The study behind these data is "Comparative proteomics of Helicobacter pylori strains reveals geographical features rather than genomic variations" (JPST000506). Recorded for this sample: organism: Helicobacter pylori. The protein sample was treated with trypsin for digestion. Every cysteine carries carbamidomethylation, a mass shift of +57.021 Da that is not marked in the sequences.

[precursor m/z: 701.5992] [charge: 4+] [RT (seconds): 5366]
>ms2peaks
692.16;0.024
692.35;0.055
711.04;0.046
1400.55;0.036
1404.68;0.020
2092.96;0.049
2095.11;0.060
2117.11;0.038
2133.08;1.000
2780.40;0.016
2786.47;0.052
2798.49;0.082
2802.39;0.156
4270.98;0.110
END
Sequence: AVSKWDNPILYLGYNNANVSDFFR [50%] / something else [50%]
Assigned peaks: 692.35 b12-NH3++ | 2117.11 y18 | 2133.08 b19